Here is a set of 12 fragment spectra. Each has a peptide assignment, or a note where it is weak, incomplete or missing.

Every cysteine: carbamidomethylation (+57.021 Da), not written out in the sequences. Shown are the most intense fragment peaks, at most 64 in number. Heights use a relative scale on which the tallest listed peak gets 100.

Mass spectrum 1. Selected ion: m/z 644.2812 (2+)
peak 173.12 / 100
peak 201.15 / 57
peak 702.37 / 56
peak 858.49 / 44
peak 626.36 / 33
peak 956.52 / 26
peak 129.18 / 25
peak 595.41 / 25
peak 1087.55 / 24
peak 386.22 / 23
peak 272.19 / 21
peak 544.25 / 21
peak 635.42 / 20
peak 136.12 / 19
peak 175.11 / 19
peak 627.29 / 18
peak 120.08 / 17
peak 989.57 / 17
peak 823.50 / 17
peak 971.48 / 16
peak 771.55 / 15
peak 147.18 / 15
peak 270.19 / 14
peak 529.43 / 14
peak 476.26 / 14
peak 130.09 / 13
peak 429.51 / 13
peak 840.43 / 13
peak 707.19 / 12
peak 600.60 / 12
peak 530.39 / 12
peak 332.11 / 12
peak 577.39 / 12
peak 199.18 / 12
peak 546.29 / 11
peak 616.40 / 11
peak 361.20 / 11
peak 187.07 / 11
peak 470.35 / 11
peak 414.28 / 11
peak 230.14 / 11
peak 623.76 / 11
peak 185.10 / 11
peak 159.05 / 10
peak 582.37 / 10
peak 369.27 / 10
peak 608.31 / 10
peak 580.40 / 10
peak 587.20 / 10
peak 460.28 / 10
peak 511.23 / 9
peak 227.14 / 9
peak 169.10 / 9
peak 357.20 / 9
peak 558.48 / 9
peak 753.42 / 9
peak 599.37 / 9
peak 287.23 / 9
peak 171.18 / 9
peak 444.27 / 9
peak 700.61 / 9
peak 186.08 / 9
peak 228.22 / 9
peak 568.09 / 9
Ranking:
1) SLMSS[+79.9663]PEDLTK | 98%
Backbone bonds with an ion: 6 of 10
Fragment matches: y1-H2O 129.18; y1 147.18; a2 173.12; b2 201.15; y2-H2O 230.14; b3 332.11; y3 361.20; y4 476.26; y9 2+ 544.25; prec-H3PO4 2+ 595.41; prec-H2O 2+ 635.42; y6 702.37; y8-H3PO4 858.49; y8 956.52; y9-H3PO4 989.57; y9 1087.55

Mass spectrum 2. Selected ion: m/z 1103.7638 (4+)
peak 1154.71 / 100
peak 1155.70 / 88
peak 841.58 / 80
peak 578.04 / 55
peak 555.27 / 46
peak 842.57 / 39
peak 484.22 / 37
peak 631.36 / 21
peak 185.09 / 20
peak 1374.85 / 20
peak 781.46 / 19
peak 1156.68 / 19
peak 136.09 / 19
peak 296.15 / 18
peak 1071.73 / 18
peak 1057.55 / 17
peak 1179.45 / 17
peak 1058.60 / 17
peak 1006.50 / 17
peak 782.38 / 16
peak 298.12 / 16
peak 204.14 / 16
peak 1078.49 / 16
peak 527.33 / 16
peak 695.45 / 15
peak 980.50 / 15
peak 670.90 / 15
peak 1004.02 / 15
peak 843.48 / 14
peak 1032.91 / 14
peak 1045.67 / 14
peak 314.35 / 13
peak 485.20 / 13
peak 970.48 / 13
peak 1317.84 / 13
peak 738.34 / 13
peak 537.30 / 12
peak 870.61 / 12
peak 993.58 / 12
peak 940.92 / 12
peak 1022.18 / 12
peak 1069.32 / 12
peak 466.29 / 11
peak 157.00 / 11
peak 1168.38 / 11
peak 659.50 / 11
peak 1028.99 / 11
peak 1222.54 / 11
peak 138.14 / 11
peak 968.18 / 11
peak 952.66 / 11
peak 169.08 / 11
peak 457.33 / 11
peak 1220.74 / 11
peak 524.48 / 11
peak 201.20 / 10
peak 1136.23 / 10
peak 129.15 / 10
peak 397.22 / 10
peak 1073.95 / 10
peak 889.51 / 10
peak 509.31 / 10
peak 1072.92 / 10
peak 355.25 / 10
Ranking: unknown

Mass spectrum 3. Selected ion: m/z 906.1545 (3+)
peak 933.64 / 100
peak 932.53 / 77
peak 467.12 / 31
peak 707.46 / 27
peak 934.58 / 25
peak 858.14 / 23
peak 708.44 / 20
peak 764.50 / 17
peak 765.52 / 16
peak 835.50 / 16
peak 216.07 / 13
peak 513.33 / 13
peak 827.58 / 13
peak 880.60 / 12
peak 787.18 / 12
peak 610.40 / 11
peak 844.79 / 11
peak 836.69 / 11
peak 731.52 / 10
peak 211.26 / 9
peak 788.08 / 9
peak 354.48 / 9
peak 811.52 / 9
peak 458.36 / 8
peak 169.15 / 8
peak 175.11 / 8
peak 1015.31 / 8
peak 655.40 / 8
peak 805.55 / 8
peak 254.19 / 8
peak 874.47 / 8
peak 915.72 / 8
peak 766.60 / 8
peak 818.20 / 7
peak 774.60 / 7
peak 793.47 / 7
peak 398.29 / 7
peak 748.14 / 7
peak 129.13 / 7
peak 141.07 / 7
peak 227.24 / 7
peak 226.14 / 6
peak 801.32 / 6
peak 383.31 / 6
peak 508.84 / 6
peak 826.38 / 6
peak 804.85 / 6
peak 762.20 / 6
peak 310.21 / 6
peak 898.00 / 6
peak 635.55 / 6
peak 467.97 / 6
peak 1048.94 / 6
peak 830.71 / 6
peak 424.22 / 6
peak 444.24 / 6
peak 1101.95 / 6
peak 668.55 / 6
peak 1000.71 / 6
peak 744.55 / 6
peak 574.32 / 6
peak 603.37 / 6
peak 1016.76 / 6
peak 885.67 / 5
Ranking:
1) SKSPPKVPIVIQDDS[+79.9663]LPAGPPPQIR | 60%
2) SKS[+79.9663]PPKVPIVIQDDSLPAGPPPQIR | 35%
Localization is not certain.
Fragment matches under the best match: y1 175.11; b2 216.07; y6 2+ 354.48; y3-H2O 398.29; y9 2+ 467.12; y4 513.33; y5 610.40; y6 707.46; y7 764.50; b15-H2O 2+ 827.58; y8 835.50; y9 932.53

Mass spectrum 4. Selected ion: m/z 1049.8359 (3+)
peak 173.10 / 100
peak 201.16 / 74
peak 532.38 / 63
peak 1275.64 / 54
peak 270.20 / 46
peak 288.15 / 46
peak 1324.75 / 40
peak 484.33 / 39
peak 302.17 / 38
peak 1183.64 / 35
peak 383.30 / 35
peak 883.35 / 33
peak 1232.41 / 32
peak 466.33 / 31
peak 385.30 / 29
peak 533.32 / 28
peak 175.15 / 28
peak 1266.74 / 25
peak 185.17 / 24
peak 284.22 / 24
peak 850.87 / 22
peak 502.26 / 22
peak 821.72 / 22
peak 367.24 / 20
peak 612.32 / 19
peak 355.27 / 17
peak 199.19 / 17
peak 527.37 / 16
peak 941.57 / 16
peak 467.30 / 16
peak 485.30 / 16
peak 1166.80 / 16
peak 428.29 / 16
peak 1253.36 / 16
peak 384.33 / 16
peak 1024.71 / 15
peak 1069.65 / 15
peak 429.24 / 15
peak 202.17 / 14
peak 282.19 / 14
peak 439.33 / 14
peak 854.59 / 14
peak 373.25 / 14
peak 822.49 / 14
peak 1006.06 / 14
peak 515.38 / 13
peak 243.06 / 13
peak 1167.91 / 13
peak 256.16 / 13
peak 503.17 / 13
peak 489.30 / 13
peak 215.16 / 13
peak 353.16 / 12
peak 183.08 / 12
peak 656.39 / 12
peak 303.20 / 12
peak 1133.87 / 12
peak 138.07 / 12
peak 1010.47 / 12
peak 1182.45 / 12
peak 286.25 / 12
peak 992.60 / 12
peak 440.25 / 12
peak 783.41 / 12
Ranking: not identified

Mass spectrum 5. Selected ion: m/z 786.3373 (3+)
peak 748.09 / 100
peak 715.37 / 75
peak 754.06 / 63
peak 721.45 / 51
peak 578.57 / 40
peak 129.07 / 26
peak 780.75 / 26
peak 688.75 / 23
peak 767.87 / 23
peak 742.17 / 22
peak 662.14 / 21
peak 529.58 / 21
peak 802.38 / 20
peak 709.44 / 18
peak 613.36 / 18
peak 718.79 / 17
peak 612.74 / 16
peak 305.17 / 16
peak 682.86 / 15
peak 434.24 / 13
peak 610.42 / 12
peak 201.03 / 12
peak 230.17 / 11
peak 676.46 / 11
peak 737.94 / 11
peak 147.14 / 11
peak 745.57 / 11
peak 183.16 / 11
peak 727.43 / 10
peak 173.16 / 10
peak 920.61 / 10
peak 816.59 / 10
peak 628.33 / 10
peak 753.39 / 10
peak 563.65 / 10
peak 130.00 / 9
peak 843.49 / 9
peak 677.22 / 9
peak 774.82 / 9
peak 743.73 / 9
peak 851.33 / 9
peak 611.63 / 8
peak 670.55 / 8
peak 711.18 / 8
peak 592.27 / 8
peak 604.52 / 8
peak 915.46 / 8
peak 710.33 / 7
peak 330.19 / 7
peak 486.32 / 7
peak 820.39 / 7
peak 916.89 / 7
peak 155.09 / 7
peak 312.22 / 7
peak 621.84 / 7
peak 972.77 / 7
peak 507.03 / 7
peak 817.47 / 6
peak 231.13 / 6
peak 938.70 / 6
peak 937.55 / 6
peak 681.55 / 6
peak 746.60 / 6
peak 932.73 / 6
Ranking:
1) EAETKS[+79.9663]PLVS[+79.9663]PSKS[+79.9663]LEEGTK | 70%
2) EAET[+79.9663]KSPLVS[+79.9663]PSKS[+79.9663]LEEGTK | 15%
3) EAETKS[+79.9663]PLVS[+79.9663]PS[+79.9663]KSLEEGTK | 10%
Localization is not certain.
Fragment matches under the best match: y1-H2O 129.07; y1 147.14; a2 173.16; b2-H2O 183.16; b2 201.03; y2-H2O 230.17; y3 305.17; b3-H2O 312.22; b3 330.19; y4 434.24; y8 2+ 486.32; y10-H3PO4 2+ or y9 2+ 529.58; y10 2+ 578.57; y11-H3PO4 2+ 612.74; b6-H3PO4 628.33; y11 2+ or y12-H3PO4 2+ 662.14; y6 676.46; prec-H3PO4 3+ 754.06; y13 2+ 767.87; y14 2+ 816.59; y7 843.49; b9-H3PO4 937.55

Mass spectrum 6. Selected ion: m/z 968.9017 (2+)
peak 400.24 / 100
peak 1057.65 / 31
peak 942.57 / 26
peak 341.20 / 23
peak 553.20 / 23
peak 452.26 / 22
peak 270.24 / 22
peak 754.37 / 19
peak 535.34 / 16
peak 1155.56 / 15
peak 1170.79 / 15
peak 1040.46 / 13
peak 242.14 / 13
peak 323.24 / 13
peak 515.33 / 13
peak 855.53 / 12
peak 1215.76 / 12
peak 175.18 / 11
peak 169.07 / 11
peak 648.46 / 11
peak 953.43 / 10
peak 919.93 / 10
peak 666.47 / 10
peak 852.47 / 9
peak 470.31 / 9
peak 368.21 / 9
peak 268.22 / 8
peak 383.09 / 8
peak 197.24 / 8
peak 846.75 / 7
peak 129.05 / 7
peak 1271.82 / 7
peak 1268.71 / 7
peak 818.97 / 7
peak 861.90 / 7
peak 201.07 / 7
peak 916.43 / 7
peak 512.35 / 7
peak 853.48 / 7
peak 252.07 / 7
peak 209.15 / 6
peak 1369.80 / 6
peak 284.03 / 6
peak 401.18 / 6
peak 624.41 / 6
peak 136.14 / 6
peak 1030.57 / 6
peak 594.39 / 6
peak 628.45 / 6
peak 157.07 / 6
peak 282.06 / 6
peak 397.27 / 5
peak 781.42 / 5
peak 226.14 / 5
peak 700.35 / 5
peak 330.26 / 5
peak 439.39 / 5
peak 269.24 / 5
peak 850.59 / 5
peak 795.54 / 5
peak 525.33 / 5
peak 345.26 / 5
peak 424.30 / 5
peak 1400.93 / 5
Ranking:
1) SS[+79.9663]LAETLDSTGS[+79.9663]LDPQR | 70%
2) S[+79.9663]SLAETLDSTGS[+79.9663]LDPQR | 30%
Localization is not certain.
Fragment matches under the best match: b2-H3PO4 157.07; y1 175.18; b3-H3PO4 270.24; b4-H3PO4 341.20; b3 368.21; y3 400.24; y3 isotope 401.18; b5-H3PO4 470.31; y4 515.33; y5 628.45; a7 or y7-H3PO4 754.37; y6 795.54; y7 852.47; y8-H3PO4 855.53; y16-H2O 2+ 916.43; prec-H3PO4 2+ 919.93; y9-H3PO4 942.57; y8 953.43; y9 1040.46; y10-H3PO4 1057.65; y10 1155.56; y11 1268.71; y12-H3PO4 1271.82

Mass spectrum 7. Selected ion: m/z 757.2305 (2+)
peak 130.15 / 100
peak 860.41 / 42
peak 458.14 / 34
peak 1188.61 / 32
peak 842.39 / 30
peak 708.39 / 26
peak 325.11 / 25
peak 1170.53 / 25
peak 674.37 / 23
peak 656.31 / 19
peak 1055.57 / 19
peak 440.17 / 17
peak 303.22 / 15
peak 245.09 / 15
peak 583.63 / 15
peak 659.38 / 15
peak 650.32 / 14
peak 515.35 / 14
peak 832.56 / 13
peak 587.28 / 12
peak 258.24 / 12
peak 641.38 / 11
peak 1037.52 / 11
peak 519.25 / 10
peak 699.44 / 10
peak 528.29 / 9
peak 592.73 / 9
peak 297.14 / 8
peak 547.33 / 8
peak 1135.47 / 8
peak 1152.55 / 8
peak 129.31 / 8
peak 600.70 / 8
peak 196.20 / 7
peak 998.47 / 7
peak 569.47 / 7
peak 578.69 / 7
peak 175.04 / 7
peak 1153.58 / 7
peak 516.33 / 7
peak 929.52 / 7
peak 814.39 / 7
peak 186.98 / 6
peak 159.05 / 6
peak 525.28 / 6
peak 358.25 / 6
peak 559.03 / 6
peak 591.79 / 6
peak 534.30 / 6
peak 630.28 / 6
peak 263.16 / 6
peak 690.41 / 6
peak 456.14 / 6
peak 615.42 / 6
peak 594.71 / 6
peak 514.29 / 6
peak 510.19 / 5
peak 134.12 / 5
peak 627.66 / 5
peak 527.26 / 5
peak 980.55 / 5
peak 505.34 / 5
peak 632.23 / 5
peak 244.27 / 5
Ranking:
1) EGDRESWS[+79.9663]S[+79.9663]GED | 95%
Backbone bonds with an ion: 7 of 11
Fragment matches: y1 134.12; b2 186.98; y2-H2O 245.09; y2 263.16; b4-H2O 440.17; b4 458.14; b5 587.28; y10-H3PO4 2+ 615.42; b6-H2O 656.31; b6 674.37; prec-H3PO4 2+ 708.39; b7-H2O 842.39; b7 860.41; b8-H3PO4 929.52

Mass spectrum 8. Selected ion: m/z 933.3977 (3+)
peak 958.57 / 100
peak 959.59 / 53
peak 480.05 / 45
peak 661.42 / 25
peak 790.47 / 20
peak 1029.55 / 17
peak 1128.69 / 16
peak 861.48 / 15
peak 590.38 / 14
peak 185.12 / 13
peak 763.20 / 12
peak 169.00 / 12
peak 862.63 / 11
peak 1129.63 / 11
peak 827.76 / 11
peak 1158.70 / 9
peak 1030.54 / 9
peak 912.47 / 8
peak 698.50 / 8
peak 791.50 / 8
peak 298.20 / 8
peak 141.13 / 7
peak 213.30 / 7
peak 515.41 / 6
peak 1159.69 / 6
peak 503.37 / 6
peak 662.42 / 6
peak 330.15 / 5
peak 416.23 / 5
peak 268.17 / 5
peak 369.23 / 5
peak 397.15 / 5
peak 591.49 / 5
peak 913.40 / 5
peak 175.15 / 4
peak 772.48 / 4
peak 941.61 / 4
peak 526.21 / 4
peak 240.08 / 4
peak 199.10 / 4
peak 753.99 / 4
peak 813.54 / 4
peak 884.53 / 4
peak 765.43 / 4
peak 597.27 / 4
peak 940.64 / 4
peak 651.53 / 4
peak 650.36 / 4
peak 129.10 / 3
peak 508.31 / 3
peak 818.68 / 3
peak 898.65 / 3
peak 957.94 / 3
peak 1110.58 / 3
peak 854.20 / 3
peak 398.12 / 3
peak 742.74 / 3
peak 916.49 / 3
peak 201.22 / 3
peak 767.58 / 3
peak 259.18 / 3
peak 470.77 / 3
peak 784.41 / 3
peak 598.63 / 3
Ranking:
1) VIGQDHDFSESS[+79.9663]EEEAPAEASSGALR | 50%
2) VIGQDHDFSES[+79.9663]SEEEAPAEASSGALR | 30%
3) VIGQDHDFS[+79.9663]ESSEEEAPAEASSGALR | 15%
Localization is not certain.
Fragment matches under the best match: y1 175.15; a2 185.12; b2 213.30; y4 416.23; y10 2+ 480.05; y5 503.37; y11 2+ 515.41; y6 590.38; y6 isotope 591.49; b6 650.36; y7 661.42; y7 isotope 662.42; b7 765.43; y8 790.47; y8 isotope 791.50; y9 861.48; a8 884.53; b8 912.47; b8 isotope 913.40; y10-NH3 941.61; y10 958.57; y10 isotope 959.59; y11 1029.55; y11 isotope 1030.54; b10-H2O 1110.58; b10 1128.69; b10 isotope 1129.63; y12 1158.70; y12 isotope 1159.69

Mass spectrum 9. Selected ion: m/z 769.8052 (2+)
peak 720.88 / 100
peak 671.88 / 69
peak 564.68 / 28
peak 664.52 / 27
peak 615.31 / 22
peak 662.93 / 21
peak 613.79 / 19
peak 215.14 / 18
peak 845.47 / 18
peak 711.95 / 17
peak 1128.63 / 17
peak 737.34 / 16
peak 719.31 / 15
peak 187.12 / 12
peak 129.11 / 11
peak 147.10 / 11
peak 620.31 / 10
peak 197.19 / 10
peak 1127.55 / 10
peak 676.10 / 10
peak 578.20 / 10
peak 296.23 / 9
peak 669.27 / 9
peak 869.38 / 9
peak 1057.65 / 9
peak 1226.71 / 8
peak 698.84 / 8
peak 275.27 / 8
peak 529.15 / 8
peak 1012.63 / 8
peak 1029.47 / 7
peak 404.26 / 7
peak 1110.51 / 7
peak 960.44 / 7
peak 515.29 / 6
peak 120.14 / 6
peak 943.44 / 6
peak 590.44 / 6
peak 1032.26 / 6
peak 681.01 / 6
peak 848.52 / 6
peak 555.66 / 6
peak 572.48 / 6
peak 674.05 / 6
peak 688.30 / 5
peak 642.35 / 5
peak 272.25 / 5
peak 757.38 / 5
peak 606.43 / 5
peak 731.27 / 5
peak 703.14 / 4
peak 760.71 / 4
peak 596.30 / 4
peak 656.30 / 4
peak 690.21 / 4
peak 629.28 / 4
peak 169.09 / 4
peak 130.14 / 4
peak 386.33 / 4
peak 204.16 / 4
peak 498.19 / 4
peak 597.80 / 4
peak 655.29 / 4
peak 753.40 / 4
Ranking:
1) LTVS[+79.9663]DGES[+79.9663]GEEKK | 99%
Backbone bonds with an ion: 7 of 12
Fragment matches: y1-H2O 129.11; y1 147.10; a2 187.12; b2-H2O 197.19; b2 215.14; y2 275.27; b3-H2O 296.23; y3-H2O 386.33; y3 404.26; b5-H3PO4 498.19; y4-H2O 515.29; b5-H2O 578.20; y5 590.44; b5 596.30; y11 2+ 662.93; y12-H3PO4 2+ 664.52; prec-H3PO4 2+ 720.88; y6 757.38; y8-H3PO4 845.47; y7-NH3 869.38; y8 943.44; y9-H3PO4 960.44; y10-H3PO4 1127.55

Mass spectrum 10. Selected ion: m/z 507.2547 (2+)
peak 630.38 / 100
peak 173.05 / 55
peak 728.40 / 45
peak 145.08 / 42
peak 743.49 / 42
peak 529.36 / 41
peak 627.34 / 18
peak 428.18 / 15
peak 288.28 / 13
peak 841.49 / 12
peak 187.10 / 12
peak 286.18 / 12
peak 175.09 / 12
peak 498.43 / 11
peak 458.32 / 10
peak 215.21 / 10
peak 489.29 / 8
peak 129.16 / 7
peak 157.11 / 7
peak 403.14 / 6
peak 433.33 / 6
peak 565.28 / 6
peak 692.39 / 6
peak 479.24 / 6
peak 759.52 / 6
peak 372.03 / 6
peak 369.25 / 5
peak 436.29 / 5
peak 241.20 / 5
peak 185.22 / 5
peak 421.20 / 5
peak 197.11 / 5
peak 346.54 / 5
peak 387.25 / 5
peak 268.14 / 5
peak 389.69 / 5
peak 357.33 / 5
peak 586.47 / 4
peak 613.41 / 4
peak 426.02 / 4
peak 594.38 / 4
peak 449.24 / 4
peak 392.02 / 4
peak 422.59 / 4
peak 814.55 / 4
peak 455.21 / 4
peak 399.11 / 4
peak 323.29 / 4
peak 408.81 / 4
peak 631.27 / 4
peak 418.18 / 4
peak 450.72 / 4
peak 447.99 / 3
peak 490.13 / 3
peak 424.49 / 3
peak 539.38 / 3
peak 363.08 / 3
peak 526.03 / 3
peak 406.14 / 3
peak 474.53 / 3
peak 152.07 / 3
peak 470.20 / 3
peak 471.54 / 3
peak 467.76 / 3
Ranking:
1) TAITTAS[+79.9663]IR | 99%
Backbone bonds with an ion: 6 of 8
Fragment matches: a2 145.08; y1-H2O 157.11; b2 173.05; y1 175.09; b3-H2O 268.14; b3 286.18; y2 288.28; y3-H3PO4 357.33; b4-H2O 369.25; b4 387.25; y4-H3PO4 428.18; y3 455.21; prec-H3PO4 2+ 458.32; prec-H2O 2+ 498.43; y5-H3PO4 529.36; y5 627.34; y6-H3PO4 630.38; y6-H3PO4 isotope 631.27; y6 728.40; y7-H3PO4 743.49; y8-H3PO4 814.55; y7 841.49

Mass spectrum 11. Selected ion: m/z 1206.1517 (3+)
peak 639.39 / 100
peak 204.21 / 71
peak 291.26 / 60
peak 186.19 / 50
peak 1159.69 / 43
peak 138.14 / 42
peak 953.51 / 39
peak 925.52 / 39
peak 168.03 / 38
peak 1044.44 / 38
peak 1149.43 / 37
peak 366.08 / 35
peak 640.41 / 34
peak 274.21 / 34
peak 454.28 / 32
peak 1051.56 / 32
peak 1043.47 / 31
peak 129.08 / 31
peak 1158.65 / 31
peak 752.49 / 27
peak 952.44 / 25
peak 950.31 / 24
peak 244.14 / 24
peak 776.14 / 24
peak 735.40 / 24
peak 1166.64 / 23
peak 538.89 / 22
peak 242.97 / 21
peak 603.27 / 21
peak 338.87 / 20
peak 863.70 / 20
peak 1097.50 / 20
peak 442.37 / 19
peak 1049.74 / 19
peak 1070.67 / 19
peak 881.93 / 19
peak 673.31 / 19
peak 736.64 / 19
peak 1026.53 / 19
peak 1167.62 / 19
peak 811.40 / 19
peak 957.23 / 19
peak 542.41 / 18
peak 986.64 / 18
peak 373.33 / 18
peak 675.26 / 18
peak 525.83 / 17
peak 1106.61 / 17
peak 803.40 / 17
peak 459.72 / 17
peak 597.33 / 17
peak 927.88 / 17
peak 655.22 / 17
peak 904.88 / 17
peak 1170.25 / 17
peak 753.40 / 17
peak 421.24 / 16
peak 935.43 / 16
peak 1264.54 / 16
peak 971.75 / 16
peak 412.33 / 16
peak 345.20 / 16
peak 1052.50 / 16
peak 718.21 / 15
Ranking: unassigned

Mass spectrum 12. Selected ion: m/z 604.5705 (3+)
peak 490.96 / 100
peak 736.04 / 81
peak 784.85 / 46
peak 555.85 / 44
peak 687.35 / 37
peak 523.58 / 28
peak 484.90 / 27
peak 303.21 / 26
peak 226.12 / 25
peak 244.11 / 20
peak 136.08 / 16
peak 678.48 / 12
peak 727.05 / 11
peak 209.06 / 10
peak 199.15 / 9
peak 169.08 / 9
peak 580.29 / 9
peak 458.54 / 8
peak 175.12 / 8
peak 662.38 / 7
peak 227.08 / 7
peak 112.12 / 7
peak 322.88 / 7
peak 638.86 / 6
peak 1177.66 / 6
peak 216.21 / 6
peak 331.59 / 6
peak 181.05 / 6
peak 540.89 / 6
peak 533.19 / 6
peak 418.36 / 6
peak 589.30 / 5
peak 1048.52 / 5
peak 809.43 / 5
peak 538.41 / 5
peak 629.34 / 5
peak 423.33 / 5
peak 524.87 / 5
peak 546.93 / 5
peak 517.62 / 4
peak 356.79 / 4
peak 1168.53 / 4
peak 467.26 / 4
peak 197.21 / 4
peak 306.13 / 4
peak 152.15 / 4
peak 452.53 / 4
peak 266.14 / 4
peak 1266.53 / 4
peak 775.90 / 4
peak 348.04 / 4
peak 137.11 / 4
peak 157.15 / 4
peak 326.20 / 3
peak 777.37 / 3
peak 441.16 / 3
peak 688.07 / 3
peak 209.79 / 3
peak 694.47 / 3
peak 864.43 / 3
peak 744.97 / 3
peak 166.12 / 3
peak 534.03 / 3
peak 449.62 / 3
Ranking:
1) ENPPVEDS[+79.9663]SDEDDKR | 75%
2) ENPPVEDSS[+79.9663]DEDDKR | 20%
Localization is not certain.
Fragment matches under the best match: y2 2+ 152.15; y1-H2O 157.15; y1 175.12; y3 2+ 209.79; a2 216.21; b2-H2O 226.12; b2 244.11; y2 303.21; y3 418.36; y8-H3PO4 2+ 467.26; y13-H3PO4 3+ or y12 3+ 490.96; y13 3+ 523.58; y9-H3PO4 2+ 524.87; y4 533.19; y14-H2O 3+ 555.85; y10-H3PO4 2+ 589.30; y5 662.38; y12-H3PO4 2+ or y11 2+ 687.35; y13-H3PO4 2+ or y12 2+ 736.04; y6 777.37; y13 2+ 784.85; y7 864.43; y9-H3PO4 1048.52

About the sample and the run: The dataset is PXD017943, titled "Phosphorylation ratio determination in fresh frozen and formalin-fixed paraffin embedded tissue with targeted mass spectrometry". Sample: Homo sapiens. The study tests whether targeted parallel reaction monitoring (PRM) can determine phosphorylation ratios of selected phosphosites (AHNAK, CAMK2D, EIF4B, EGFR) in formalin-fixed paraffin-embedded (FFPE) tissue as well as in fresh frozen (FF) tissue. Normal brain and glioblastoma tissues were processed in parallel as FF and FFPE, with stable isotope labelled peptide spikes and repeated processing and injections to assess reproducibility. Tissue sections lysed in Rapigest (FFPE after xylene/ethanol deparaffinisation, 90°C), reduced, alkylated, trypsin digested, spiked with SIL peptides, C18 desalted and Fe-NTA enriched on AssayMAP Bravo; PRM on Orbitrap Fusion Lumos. The data come from Orbitrap Fusion Lumos. Fragments were measured at unit resolution, so match them within 0.5 m/z.